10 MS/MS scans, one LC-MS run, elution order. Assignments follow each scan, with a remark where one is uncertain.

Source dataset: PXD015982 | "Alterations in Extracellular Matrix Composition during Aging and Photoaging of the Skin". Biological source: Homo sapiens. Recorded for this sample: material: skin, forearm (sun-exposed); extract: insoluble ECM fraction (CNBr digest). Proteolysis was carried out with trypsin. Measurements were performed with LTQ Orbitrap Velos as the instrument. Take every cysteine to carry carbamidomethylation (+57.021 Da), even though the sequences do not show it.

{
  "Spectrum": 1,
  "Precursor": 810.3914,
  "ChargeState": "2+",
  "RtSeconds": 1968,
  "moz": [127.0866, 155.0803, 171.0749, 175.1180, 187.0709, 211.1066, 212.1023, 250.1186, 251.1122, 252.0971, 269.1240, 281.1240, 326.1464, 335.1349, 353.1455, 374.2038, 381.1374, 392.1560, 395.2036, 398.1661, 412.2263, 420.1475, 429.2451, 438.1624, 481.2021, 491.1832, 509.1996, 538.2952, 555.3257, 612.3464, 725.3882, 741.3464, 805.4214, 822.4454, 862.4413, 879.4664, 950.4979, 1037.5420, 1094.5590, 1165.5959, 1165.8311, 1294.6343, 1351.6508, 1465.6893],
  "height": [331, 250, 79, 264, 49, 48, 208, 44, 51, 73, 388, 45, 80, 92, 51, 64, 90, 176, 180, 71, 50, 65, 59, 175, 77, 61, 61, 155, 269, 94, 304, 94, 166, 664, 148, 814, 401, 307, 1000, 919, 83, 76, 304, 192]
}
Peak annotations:
mz,ion
175.1180,y1
555.3257,y5
612.3464,y6
725.3882,y7
822.4454,y8
879.4664,y9
950.4979,y10
1037.5420,y11
1094.5590,y12
1165.5959,y13
1294.6343,y14
1351.6508,y15
1465.6893,y16
155.0803,b2
269.1240,b3
326.1464,b4
538.2952,y5-NH3
805.4214,y8-NH3
862.4413,y9-NH3
251.1122,b3-H2O
252.0971,b3-NH3
438.1624,b5-NH3
509.1996,b6-NH3
127.0866,a2
171.0749,internal-P[+15.9949]G
187.0709,internal-GE
211.1066,internal-PP[+15.9949]
212.1023,internal-PN
398.1661,internal-PNGE
Candidate peptides:
1) GPNGEAGSAGPP[+15.9949]GPP[+15.9949]GLR - 70%
2) anything else - 30%

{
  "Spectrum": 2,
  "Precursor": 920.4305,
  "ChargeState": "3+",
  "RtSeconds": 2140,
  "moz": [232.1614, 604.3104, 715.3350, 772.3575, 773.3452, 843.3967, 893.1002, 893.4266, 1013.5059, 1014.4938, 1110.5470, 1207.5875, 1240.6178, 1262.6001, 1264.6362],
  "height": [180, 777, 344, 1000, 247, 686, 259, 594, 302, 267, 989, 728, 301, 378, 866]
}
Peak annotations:
mz,ion
715.3350,y7
772.3575,y8
843.3967,y9
1013.5059,y11
1110.5470,y12
1207.5875,y13
604.3104,y13^2+
1264.6362,y14
Candidate peptides:
1) QGP[+15.9949]SGASGERGPP[+15.9949]GPMGPPGLAGPP[+15.9949]GESGR - 10%
2) QGPSGASGERGPP[+15.9949]GP[+15.9949]MGPPGLAGPP[+15.9949]GESGR - 10%
3) QGPSGASGERGP[+15.9949]P[+15.9949]GPMGPPGLAGPP[+15.9949]GESGR - 10%
4) QGPSGASGERGPP[+15.9949]GPM[+15.9949]GPPGLAGPP[+15.9949]GESGR - 5%
5) anything else - 65%
The site of the modification is ambiguous.

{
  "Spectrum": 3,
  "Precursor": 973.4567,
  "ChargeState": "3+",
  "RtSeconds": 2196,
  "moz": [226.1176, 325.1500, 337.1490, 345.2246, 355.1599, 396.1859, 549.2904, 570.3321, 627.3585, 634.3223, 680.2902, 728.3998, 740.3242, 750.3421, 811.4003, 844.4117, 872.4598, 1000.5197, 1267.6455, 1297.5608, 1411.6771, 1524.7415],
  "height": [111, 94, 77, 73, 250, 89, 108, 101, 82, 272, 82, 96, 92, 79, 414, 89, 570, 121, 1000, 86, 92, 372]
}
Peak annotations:
mz,ion
345.2246,y3
570.3321,y5
627.3585,y6
728.3998,y7
872.4598,y9
1000.5197,y10
549.2904,y11^2+
1267.6455,y13
634.3223,y13^2+
1411.6771,y15
1524.7415,y16
811.4003,y17^2+
1297.5608,b16
740.3242,b9-H2O
226.1176,internal-PQ
325.1500,internal-GPP[+15.9949]G
355.1599,internal-SGPP[+15.9949]
396.1859,internal-P[+15.9949]GPQ
Candidate peptides:
1) GPTGSP[+15.9949]GTSGPP[+15.9949]GSAGPP[+15.9949]GSP[+15.9949]GPQGSTGPQGIR - 30%
2) anything else - 70%

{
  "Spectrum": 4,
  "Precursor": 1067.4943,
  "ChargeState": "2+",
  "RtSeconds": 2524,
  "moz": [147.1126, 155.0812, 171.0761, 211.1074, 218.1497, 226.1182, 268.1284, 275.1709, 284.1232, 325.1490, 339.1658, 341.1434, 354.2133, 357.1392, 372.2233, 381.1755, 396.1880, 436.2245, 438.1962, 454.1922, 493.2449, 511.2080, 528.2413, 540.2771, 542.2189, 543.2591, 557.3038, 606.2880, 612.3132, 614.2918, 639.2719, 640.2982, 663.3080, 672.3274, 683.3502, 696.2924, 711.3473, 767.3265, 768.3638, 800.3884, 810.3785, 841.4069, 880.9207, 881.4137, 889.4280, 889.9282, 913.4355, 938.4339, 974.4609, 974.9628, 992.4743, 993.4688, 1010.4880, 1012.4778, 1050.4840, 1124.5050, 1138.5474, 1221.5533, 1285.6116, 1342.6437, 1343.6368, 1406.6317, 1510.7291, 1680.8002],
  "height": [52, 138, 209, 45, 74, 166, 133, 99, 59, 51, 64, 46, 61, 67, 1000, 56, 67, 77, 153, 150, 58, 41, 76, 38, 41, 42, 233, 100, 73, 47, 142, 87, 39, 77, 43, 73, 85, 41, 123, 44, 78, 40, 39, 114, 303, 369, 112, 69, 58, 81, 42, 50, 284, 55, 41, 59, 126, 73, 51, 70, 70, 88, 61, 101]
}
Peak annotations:
mz,ion
147.1126,y1
218.1497,y2
275.1709,y3
372.2233,y4
557.3038,y6
672.3274,y7
800.3884,y9
913.4355,y10
1010.4880,y11
1138.5474,y13
1285.6116,y14
1342.6437,y15
1510.7291,y17
1680.8002,y19
889.4280,y20^2+
974.4609,y22^2+
357.1392,b4
454.1922,b5
1124.5050,b13
1221.5533,b14
354.2133,y4-H2O
540.2771,y6-NH3
992.4743,y11-H2O
993.4688,y11-NH3
1050.4840,y12-NH3
663.3080,y15-NH3^2+
880.9207,y20-NH3^2+
155.0812,internal-GP
171.0761,internal-P[+15.9949]G
211.1074,internal-PP[+15.9949]
226.1182,internal-QP
268.1284,internal-P[+15.9949]GP
325.1490,internal-GPP[+15.9949]G
339.1658,internal-P[+15.9949]GPA
381.1755,internal-P[+15.9949]GPP[+15.9949]
396.1880,internal-P[+15.9949]GPAG
438.1962,internal-P[+15.9949]GPP[+15.9949]G
542.2189,internal-P[+15.9949]GADGQ
543.2591,internal-P[+15.9949]GPAGF
889.9282,y20^2+ isotope
974.9628,y22^2+ isotope
1343.6368,y15 isotope
Candidate peptides:
1) GEP[+15.9949]GPP[+15.9949]GPAGFAGPP[+15.9949]GADGQPGAK - 75%
2) anything else - 25%

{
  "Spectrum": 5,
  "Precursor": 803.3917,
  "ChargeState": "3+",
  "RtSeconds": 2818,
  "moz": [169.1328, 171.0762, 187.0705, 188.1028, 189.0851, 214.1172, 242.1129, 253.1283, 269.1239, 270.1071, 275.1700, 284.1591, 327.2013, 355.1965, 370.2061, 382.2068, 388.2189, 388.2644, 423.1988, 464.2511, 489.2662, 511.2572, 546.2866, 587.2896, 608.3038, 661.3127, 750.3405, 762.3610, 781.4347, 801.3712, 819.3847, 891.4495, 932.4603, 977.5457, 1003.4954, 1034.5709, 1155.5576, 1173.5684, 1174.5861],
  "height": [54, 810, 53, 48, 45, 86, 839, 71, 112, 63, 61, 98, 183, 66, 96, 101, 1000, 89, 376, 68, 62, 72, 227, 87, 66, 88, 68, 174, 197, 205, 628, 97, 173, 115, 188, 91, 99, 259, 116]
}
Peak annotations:
mz,ion
275.1700,y3
388.2189,y4
489.2662,y5
546.2866,y6
661.3127,y7
762.3610,y8
819.3847,y9
932.4603,y10
1003.4954,y11
1173.5684,y13
587.2896,y13^2+
187.0705,b2
370.2061,y4-H2O
801.3712,y9-H2O
1155.5576,y13-H2O
270.1071,b3-H2O
171.0762,internal-P[+15.9949]G
242.1129,internal-P[+15.9949]GA
284.1591,internal-P[+15.9949]GL
355.1965,internal-LP[+15.9949]GA
464.2511,internal-PP[+15.9949]GPV
Candidate peptides:
1) GETGPP[+15.9949]GPVGSP[+15.9949]GLP[+15.9949]GAIGTDGTP[+15.9949]GAK - 30%
2) anything else - 70%

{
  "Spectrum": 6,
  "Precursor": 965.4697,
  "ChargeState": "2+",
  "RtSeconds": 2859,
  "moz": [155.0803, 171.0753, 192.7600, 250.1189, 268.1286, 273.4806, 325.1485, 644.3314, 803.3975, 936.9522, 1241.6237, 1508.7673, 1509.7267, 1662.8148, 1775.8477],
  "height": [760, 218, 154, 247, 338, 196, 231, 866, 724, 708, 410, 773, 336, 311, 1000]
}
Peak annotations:
mz,ion
644.3314,y6
1241.6237,y12
803.3975,y16^2+
1662.8148,y17
1775.8477,y18
936.9522,y19^2+
155.0803,b2
268.1286,b3
325.1485,b4
250.1189,b3-H2O
171.0753,internal-P[+15.9949]G
Candidate peptides:
1) GPP[+15.9949]GPP[+15.9949]GPP[+15.9949]GEQGLP[+15.9949]GLEGR - 35%
2) anything else - 65%

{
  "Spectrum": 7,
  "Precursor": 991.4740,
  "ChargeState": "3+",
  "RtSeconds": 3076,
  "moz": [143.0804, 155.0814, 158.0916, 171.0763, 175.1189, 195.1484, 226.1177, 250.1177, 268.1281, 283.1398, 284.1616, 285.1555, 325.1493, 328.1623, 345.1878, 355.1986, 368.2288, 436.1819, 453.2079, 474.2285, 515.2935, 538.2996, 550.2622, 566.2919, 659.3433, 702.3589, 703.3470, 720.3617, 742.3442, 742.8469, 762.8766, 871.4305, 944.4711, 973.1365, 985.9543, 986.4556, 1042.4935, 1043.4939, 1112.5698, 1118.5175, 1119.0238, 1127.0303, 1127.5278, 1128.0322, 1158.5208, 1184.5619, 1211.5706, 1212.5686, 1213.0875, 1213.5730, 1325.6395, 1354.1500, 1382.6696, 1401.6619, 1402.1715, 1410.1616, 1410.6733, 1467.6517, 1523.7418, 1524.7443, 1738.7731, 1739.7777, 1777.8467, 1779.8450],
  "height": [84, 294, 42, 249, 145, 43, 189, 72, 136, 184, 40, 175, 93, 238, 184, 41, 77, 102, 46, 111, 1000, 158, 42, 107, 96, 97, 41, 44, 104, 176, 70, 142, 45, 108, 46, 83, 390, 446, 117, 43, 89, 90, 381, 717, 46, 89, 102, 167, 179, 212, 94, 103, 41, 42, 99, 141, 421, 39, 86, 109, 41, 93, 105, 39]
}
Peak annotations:
mz,ion
175.1189,y1
345.1878,y3
515.2935,y5
871.4305,y9
1042.4935,y11
742.3442,y15^2+
1127.0303,y24^2+
155.0814,b2
268.1281,b3
325.1493,b4
550.2622,b6
720.3617,b8
158.0916,y1-NH3
328.1623,y3-NH3
1118.5175,y24-NH3^2+
250.1177,b3-H2O
702.3589,b8-H2O
703.3470,b8-NH3
985.9543,b22-NH3^2+
283.1398,internal-GPQ
284.1616,internal-GLP[+15.9949]
355.1986,internal-P[+15.9949]GLA
453.2079,internal-P[+15.9949]GPQG
566.2919,internal-P[+15.9949]GPQGL
742.8469,y15^2+ isotope
986.4556,b22-NH3^2+ isotope
1043.4939,y11 isotope
1119.0238,y24-NH3^2+ isotope
Candidate peptides:
1) GPP[+15.9949]GPQGLP[+15.9949]GLAGTAGEP[+15.9949]GRDGNPGSDGLP[+15.9949]GR - 30%
2) GP[+15.9949]PGPQGLP[+15.9949]GLAGTAGEP[+15.9949]GRDGNPGSDGLP[+15.9949]GR - 5%
3) anything else - 65%
The site of the modification is ambiguous.

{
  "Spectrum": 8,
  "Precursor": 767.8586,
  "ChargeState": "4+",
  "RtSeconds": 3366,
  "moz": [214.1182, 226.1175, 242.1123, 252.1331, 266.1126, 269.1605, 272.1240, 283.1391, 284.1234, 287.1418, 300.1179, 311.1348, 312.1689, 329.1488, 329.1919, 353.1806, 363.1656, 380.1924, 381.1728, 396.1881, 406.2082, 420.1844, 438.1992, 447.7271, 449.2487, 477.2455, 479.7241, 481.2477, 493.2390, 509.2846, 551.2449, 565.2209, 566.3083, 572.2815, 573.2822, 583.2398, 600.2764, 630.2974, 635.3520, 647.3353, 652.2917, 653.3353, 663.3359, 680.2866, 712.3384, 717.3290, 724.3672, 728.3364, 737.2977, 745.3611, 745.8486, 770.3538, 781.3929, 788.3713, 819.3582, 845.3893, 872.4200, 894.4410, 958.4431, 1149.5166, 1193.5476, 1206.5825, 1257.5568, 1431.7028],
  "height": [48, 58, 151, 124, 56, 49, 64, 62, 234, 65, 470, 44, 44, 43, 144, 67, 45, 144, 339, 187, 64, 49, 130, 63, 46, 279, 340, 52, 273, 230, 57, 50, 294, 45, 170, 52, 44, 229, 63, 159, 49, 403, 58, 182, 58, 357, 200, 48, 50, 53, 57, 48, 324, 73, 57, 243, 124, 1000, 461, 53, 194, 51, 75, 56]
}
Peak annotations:
mz,ion
329.1919,y3
573.2822,y5
287.1418,y5^2+
630.2974,y6
717.3290,y7
788.3713,y8
845.3893,y9
958.4431,y10
479.7241,y10^2+
1257.5568,y13
819.3582,y17^2+
663.3359,b8
1431.7028,b16
312.1689,y3-NH3
770.3538,y8-H2O
635.3520,a8
226.1175,internal-PGA
242.1123,internal-P[+15.9949]GA
252.1331,internal-GPP
266.1126,internal-PGE-H2O
283.1391,internal-GPQ
284.1234,internal-PGE
300.1179,internal-GEP[+15.9949]
380.1924,internal-PGPQ
381.1728,internal-PPGE
477.2455,internal-PPGAPG
493.2390,internal-P[+15.9949]GPPGA
551.2449,internal-PPGEP[+15.9949]G
Candidate peptides:
1) GLP[+15.9949]GPPGAPGPQGFQGPPGEP[+15.9949]GEP[+15.9949]GASGP[+15.9949]MGPR - 15%
2) GLPGPP[+15.9949]GAPGPQGFQGPPGEP[+15.9949]GEP[+15.9949]GASGP[+15.9949]MGPR - 15%
3) anything else - 70%
The site of the modification is ambiguous.

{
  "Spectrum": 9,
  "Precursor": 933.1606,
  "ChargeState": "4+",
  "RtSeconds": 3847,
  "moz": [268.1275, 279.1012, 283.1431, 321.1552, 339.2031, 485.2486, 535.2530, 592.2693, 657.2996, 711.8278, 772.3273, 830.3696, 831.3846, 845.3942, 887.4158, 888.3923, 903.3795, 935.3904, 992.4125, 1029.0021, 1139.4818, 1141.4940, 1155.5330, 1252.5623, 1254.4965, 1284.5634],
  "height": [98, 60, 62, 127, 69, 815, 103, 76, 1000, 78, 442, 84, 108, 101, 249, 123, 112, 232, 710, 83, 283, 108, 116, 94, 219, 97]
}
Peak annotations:
mz,ion
485.2486,y3
657.2996,y5
772.3273,y6
935.3904,y7
992.4125,y8
1139.4818,y9
283.1431,b3
887.4158,b10
321.1552,y2-NH3
268.1275,internal-GPP[+15.9949]
535.2530,internal-P[+15.9949]GPP[+15.9949]GP
Candidate peptides:
1) GPQGHQGPAGPP[+15.9949]GP[+15.9949]P[+15.9949]GPP[+15.9949]GPPGVSGGGYDFGYDGDFYR - 10%
2) GPQGHQGPAGP[+15.9949]P[+15.9949]GPP[+15.9949]GPP[+15.9949]GPPGVSGGGYDFGYDGDFYR - 10%
3) GPQGHQGPAGPP[+15.9949]GP[+15.9949]P[+15.9949]GPPGPP[+15.9949]GVSGGGYDFGYDGDFYR - 10%
4) GPQGHQGPAGP[+15.9949]P[+15.9949]GPP[+15.9949]GPPGPP[+15.9949]GVSGGGYDFGYDGDFYR - 10%
5) anything else - 60%
The site of the modification is ambiguous.

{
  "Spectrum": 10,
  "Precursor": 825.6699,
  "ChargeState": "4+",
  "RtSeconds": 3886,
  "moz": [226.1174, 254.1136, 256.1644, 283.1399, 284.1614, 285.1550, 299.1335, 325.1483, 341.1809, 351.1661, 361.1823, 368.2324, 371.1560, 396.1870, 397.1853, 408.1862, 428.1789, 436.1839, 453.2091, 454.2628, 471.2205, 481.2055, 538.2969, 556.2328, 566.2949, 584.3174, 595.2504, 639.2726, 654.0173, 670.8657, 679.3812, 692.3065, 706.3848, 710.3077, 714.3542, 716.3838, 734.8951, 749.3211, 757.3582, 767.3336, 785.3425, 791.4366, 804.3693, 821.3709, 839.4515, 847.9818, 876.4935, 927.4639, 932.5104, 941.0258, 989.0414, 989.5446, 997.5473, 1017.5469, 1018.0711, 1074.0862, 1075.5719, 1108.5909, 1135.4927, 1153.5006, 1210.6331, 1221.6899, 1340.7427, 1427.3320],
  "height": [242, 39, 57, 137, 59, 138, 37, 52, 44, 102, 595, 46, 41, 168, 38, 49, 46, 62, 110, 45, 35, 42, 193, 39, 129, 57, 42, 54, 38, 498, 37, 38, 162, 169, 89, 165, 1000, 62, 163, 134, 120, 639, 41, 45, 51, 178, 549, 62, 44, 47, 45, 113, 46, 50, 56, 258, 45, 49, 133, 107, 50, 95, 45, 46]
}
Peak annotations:
mz,ion
361.1823,y3
1340.7427,y13
670.8657,y13^2+
706.3848,y14^2+
734.8951,y15^2+
791.4366,y16^2+
847.9818,y17^2+
876.4935,y18^2+
989.0414,y20^2+
1017.5469,y21^2+
1074.0862,y22^2+
716.3838,y22^3+
299.1335,b4
428.1789,b5
556.2328,b7
785.3425,b10
1153.5006,b14
757.3582,y7-NH3
927.4639,y9-NH3
1210.6331,y12-NH3
839.4515,y17-NH3^2+
481.2055,b6-H2O
639.2726,b8-H2O
710.3077,b9-H2O
767.3336,b10-H2O
1135.4927,b14-H2O
226.1174,internal-PQ
283.1399,internal-GPQ
284.1614,internal-P[+15.9949]GI
325.1483,internal-GPP[+15.9949]G
341.1809,internal-GLP[+15.9949]G
371.1560,internal-PSGE
396.1870,internal-P[+15.9949]GPQ
453.2091,internal-P[+15.9949]GPQG
454.2628,internal-P[+15.9949]GILG
566.2949,internal-P[+15.9949]GPQGL
Candidate peptides:
1) GPSGEAGTAGPP[+15.9949]GTP[+15.9949]GPQGLLGAP[+15.9949]GILGLP[+15.9949]GSRGER - 35%
2) anything else - 65%